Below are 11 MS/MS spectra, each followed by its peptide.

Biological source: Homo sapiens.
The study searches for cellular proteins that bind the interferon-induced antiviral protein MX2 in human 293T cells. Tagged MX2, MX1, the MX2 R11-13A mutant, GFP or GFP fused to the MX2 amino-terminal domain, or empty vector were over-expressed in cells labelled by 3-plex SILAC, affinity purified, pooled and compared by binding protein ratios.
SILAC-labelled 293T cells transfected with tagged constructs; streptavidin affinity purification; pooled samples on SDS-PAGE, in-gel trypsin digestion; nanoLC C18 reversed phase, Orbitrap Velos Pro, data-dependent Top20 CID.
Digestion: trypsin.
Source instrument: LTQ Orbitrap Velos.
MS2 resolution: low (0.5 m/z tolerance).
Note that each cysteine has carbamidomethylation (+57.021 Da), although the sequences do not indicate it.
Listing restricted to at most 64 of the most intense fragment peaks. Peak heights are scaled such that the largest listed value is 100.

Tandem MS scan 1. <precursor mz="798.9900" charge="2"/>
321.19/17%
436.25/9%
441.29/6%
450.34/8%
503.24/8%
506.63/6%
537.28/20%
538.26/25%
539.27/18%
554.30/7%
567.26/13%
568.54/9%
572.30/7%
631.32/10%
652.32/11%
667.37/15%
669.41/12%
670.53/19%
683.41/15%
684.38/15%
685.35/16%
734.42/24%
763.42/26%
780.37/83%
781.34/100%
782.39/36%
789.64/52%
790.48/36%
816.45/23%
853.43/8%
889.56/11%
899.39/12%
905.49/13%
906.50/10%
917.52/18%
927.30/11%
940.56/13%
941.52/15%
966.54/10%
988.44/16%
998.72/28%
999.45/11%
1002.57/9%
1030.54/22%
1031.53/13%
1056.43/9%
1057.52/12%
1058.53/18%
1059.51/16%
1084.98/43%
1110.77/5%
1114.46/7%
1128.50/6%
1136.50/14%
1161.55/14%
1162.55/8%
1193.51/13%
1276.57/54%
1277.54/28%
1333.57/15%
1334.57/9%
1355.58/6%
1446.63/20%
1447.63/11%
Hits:
  R[+6.0201]IVSQLLTLMDGLK[+4.0251] | high
Molecular formula: C64[13C]6H123[2H]4N19O20S; Error: -1.5 ppm; Matched intensity: 46%; Bond coverage: 8 of 13; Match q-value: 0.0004
Peak labels: 781.34 is y(7); 1276.57 is b(11); 789.64 is prec-H2O^2; 782.39 is y(7) iso1; 1277.54 is b(11) iso1; 816.45 is b(7); 1030.54 is b(9); 1446.63 is b(13); 917.52 is b(8); 321.19 is y(3); 685.35 is b(6)-H2O; 667.37 is b(12)^2; 1333.57 is b(12); 1161.55 is b(10); 567.26 is y(5); 1031.53 is b(9) iso1; 899.39 is b(8)-H2O; 1447.63 is b(13) iso1; 436.25 is y(4); 1334.57 is b(12) iso1; 1002.57 is a(9); 568.54 is y(10)^2; 1162.55 is b(10) iso1; 450.34 is b(8)-H2O^2; 572.30 is b(5)-H2O

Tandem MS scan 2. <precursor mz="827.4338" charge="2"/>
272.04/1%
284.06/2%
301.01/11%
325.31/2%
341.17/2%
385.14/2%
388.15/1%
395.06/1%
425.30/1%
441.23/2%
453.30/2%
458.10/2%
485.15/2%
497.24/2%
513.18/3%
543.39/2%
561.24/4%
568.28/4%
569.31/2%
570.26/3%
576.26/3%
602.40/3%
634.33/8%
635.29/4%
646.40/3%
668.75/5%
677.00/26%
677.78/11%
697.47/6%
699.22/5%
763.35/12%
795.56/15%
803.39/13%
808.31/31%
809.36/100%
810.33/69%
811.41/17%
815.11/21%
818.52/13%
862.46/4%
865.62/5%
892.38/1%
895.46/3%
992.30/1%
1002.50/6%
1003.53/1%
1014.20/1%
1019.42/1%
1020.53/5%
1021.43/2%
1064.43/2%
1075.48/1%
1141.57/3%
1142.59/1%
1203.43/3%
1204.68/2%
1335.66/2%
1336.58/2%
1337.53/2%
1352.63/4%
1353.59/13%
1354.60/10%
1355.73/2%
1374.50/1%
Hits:
  YHPDK[+4.0251]NK[+4.0251]EPGAEEK[+4.0251] | fairly high
Molecular formula: C71H96[2H]12N20O25; Error: -1.0 ppm; Matched intensity: 19%; Bond coverage: 5 of 13; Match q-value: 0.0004
Peak labels: 1353.59 is y(12); 818.52 is prec-H2O^2; 763.35 is y(7); 301.01 is b(2); 1354.60 is y(12) iso1; 634.33 is y(6); 1002.50 is b(8)-H2O; 1020.53 is b(8); 635.29 is y(6) iso1; 1141.57 is y(10); 513.18 is b(4); 895.46 is y(8); 485.15 is a(4); 1021.43 is b(8) iso1; 1142.59 is y(10) iso1

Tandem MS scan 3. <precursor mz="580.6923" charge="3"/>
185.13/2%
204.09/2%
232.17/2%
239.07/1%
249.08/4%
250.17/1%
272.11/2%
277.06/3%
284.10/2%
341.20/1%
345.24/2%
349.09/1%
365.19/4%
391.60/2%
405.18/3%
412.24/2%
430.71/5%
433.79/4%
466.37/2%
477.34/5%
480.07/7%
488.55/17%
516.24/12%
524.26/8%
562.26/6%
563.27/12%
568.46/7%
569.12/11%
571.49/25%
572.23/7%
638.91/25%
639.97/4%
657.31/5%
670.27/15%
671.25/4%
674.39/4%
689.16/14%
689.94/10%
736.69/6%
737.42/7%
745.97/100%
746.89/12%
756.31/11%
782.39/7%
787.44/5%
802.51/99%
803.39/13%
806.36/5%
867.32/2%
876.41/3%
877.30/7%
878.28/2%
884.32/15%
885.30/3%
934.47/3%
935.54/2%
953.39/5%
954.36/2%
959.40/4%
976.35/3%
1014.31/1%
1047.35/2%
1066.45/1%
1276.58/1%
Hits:
  K[+8.0142]ILTPIIFK[+8.0142]EENLR[+10.0083] | high
Molecular formula: C62[13C]18H136N12[15N]8O21; Error: -0.3 ppm; Matched intensity: 53%; Bond coverage: 9 of 13; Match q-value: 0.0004
Peak labels: 745.97 is y(12)^2; 802.51 is y(13)^2; 638.91 is y(10)^2; 670.27 is y(5); 689.16 is y(11)^2; 524.26 is y(4)-NH3; 787.44 is b(7); 477.34 is y(7)^2; 806.36 is y(6); 953.39 is y(7); 671.25 is y(5) iso1; 674.39 is b(6); 934.47 is b(8); 412.24 is y(3); 935.54 is b(8) iso1; 954.36 is y(7) iso1

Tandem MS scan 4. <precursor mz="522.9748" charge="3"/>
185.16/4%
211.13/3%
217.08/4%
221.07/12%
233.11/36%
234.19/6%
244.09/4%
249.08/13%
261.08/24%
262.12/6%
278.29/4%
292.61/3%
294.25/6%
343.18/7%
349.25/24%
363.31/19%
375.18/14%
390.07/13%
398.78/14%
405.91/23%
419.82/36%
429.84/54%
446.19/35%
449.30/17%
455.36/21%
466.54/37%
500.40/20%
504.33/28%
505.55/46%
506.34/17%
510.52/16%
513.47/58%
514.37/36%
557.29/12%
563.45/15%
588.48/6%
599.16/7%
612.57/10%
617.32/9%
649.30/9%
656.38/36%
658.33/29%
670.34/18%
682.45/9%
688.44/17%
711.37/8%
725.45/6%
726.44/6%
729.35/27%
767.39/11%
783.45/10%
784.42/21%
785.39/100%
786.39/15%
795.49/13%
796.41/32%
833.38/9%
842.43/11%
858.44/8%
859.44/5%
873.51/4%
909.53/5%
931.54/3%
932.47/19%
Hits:
  HGK[+8.0142]APILIATDVASR[+10.0083] | high
Molecular formula: C56[13C]12H117N15[15N]6O20; Error: +1.1 ppm; Matched intensity: 21%; Bond coverage: 7 of 14; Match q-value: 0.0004
Peak labels: 505.55 is b(10)^2; 419.82 is b(8)^2; 658.33 is y(6); 729.35 is y(7); 455.36 is b(9)^2; 363.31 is b(7)^2; 563.45 is b(11)^2; 557.29 is y(5); 842.43 is y(8); 711.37 is y(7)-H2O; 343.18 is y(3); 725.45 is b(7); 909.53 is b(9); 185.16 is y(1)

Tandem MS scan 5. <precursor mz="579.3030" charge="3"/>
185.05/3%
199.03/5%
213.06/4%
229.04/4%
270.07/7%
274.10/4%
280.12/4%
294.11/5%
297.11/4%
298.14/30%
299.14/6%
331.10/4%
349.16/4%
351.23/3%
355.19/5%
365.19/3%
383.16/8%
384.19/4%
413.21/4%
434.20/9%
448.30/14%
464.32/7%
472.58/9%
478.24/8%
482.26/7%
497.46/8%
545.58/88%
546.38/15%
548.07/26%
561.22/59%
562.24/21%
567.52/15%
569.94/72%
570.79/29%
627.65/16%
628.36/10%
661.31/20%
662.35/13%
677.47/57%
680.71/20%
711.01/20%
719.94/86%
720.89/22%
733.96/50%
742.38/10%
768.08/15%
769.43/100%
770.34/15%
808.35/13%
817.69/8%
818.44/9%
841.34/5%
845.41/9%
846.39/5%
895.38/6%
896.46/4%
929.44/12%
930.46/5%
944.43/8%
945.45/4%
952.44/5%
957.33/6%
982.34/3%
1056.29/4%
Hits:
  TPALVFEHVNNTDFK[+4.0251] | high
Molecular formula: C79H114[2H]4N20O24; Error: -0.4 ppm; Matched intensity: 43%; Bond coverage: 9 of 14; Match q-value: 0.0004
Peak labels: 769.43 is y(13)^2; 719.94 is b(13)^2; 677.47 is y(11)^2; 733.96 is y(12)^2; 298.14 is y(2); 711.01 is b(13)-H2O^2; 627.65 is y(10)^2; 448.30 is b(8)^2; 628.36 is y(5); 742.38 is y(6); 383.16 is b(4); 464.32 is b(5)-H2O; 482.26 is b(5); 270.07 is b(3); 895.38 is b(8); 199.03 is b(2); 841.34 is y(7); 896.46 is b(8) iso1; 280.12 is y(2)-H2O; 413.21 is y(3); 365.19 is b(4)-H2O

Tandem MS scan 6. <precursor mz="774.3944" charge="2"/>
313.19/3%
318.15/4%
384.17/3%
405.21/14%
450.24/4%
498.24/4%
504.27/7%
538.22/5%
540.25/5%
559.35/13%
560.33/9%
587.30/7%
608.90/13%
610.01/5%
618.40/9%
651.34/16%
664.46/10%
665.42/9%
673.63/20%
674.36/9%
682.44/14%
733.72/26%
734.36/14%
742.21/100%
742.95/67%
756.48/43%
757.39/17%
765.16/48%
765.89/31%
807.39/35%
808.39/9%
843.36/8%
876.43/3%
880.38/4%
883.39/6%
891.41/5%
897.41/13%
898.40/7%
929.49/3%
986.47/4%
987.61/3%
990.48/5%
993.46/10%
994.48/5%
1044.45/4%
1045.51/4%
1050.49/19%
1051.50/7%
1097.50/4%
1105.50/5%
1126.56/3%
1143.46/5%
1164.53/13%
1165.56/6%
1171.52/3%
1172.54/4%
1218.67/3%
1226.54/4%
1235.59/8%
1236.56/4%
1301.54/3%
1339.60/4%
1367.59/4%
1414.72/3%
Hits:
  LAQANGWGVM[+15.9949]VSHR[+6.0201] | high
Molecular formula: C60[13C]6H104N22O19S; Error: -1.8 ppm; Matched intensity: 38%; Bond coverage: 11 of 13; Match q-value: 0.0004
Peak labels: 765.16 is prec-H2O^2; 807.39 is y(7); 1050.49 is y(9); 651.34 is y(5); 405.21 is y(3); 682.44 is y(12)^2; 897.41 is b(9); 1164.53 is y(10); 993.46 is y(8); 808.39 is y(7) iso1; 618.40 is y(11)^2; 1235.59 is y(11); 898.40 is b(9) iso1; 1051.50 is y(9) iso1; 504.27 is y(4); 1165.56 is y(10) iso1; 994.48 is y(8) iso1; 1143.46 is b(11); 538.22 is b(6)-NH3; 318.15 is y(2); 880.38 is b(9)-NH3; 1339.60 is a(13); 1367.59 is b(13); 1236.56 is y(11) iso1; 1044.45 is b(10); 498.24 is b(5); 1126.56 is b(11)-NH3; 313.19 is b(3); 384.17 is b(4)

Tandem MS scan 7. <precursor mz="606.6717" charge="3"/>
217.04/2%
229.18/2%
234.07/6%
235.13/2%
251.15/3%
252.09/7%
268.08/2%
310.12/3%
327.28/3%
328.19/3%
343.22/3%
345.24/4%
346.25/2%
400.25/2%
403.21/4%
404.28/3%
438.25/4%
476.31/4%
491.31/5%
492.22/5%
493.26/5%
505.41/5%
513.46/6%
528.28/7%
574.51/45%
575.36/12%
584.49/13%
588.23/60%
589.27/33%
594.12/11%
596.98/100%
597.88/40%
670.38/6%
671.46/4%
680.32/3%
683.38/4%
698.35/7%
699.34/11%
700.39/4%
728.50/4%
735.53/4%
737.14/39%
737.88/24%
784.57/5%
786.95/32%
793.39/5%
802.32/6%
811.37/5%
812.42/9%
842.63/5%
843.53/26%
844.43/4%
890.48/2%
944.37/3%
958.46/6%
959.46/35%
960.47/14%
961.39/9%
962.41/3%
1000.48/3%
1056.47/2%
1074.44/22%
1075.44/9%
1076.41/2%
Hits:
  K[+4.0251]LVPLDYGEDDK[+4.0251]NATK[+4.0251] | high
Molecular formula: C79H116[2H]12N20O28; Error: -1.5 ppm; Matched intensity: 24%; Bond coverage: 7 of 15; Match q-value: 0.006
Peak labels: 574.51 is y(10)^2; 737.14 is y(13)^2; 786.95 is y(14)^2; 843.53 is y(15)^2; 252.09 is y(2); 670.38 is b(6); 493.26 is y(9)^2; 345.24 is b(3); 327.28 is b(3)-H2O; 229.18 is b(2)-NH3; 890.48 is b(8)

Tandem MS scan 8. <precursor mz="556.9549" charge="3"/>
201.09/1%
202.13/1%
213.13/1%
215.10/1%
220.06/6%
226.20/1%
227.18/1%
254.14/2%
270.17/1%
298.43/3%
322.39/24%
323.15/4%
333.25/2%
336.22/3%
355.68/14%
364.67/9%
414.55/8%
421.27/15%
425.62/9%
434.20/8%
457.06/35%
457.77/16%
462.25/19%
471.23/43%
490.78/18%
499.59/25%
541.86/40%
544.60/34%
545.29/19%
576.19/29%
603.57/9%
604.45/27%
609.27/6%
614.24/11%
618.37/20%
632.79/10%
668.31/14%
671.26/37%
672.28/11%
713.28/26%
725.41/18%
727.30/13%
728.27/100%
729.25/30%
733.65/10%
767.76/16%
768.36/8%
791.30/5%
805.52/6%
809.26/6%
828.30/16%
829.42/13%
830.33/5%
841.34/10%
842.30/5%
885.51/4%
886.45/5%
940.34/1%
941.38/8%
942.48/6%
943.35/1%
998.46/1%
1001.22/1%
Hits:
  SK[+4.0251]LTFSCLGGSDNFK[+4.0251] | high
Molecular formula: C72H105[2H]8N19O24S; Error: -0.0 ppm; Matched intensity: 59%; Bond coverage: 10 of 14; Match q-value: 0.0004
Peak labels: 728.27 is y(7); 471.23 is b(8)^2; 671.26 is y(6); 544.60 is y(10)^2; 729.25 is y(7) iso1; 499.59 is b(9)^2; 618.37 is y(11)^2; 462.25 is b(8)-H2O^2; 490.78 is b(9)-H2O^2; 725.41 is y(13)^2; 828.30 is b(7); 421.27 is y(8)^2; 355.68 is y(7)-H2O^2; 668.31 is b(6); 614.24 is y(5); 672.28 is y(6) iso1; 841.34 is y(8); 364.67 is y(7)^2; 941.38 is b(8); 434.20 is b(4); 414.55 is b(7)^2; 220.06 is b(2); 609.27 is y(11)-H2O^2; 942.48 is b(8) iso1; 791.30 is y(14)^2; 842.30 is y(8) iso1; 336.22 is y(6)^2; 333.25 is b(3); 998.46 is b(9)

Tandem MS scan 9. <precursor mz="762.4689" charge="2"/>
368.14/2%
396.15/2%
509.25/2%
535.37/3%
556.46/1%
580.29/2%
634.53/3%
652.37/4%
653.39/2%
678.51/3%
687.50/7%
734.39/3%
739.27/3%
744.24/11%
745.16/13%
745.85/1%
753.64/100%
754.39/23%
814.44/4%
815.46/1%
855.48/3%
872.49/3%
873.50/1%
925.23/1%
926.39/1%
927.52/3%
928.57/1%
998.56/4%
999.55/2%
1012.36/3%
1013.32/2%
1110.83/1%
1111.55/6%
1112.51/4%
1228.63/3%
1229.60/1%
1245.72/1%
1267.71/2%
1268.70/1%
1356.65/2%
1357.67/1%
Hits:
  QQGVLALR[+6.0201]PYLQK[+4.0251] | high
Molecular formula: C63[13C]6H112[2H]4N20O18; Error: +0.2 ppm; Matched intensity: 68%; Bond coverage: 8 of 12; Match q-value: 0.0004
Peak labels: 753.64 is prec-H2O^2; 687.50 is b(12)^2; 1111.55 is y(9); 652.37 is y(5); 1112.51 is y(9) iso1; 814.44 is y(6); 998.56 is y(8); 855.48 is b(8)-NH3; 927.52 is y(7); 634.53 is y(11)^2; 872.49 is b(8); 1228.63 is b(11)-NH3; 1356.65 is b(12)-NH3; 396.15 is b(4)-NH3; 509.25 is b(5)-NH3; 999.55 is y(8) iso1; 653.39 is y(5) iso1; 1245.72 is b(11); 1357.67 is b(12)-NH3 iso1; 1229.60 is b(11)-NH3 iso1; 928.57 is y(7) iso1; 873.50 is b(8) iso1; 815.46 is y(6) iso1

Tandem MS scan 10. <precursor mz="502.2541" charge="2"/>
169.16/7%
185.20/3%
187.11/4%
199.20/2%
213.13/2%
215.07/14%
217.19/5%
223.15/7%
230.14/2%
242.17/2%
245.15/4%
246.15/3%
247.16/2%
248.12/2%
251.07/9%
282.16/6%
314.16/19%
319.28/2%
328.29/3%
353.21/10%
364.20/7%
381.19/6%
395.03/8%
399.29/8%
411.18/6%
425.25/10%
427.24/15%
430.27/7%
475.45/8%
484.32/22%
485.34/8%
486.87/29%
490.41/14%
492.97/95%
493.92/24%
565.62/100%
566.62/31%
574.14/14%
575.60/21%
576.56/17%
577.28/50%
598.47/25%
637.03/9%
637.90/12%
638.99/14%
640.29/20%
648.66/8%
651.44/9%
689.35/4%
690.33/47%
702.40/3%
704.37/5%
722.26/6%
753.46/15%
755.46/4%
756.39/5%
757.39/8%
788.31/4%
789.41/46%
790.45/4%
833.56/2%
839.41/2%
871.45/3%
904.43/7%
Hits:
  VDVIFCDK[+8.0142] | high
Molecular formula: C38[13C]6H70N8[15N]2O14S; Error: +0.1 ppm; Matched intensity: 36%; Bond coverage: 5 of 7; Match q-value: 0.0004
Peak labels: 492.97 is prec-H2O^2; 577.28 is y(4); 690.33 is y(5); 789.41 is y(6); 314.16 is b(3); 427.24 is b(4); 215.07 is b(2); 399.29 is a(4); 430.27 is y(3); 904.43 is y(7); 790.45 is y(6) iso1; 187.11 is a(2)

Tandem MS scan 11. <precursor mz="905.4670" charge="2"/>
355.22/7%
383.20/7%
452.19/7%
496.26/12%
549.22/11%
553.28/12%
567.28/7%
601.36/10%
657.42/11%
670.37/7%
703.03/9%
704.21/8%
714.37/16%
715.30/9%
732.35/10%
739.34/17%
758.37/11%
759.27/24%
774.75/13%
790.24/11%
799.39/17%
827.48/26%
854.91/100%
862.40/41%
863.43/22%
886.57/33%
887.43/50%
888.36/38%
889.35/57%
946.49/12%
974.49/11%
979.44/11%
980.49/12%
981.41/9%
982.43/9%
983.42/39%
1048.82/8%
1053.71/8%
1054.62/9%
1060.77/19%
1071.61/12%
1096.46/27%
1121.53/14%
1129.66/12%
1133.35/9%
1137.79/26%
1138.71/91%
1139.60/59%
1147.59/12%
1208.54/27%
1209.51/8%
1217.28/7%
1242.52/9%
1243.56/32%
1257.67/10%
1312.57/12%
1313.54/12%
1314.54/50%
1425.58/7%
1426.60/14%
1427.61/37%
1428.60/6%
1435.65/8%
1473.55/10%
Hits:
  VLGILAM[+15.9949]IDEGETDWK[+4.0251] | high
Molecular formula: C80H124[2H]4N18O27S; Error: +1.5 ppm; Matched intensity: 29%; Bond coverage: 9 of 15; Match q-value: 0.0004
Peak labels: 1314.54 is y(11); 983.42 is y(8); 1427.61 is y(12); 1243.56 is y(10); 1096.46 is y(9); 827.48 is b(8); 739.34 is y(6); 714.37 is b(7); 1071.61 is b(10); 553.28 is y(4); 496.26 is b(5); 549.22 is y(9)^2 or b(6)-H2O; 1473.55 is b(14); 1257.67 is b(12); 715.30 is b(7) iso1; 1053.71 is b(10)-H2O; 567.28 is b(6); 355.22 is a(4); 452.19 is y(3); 383.20 is b(4); 1428.60 is y(12) iso1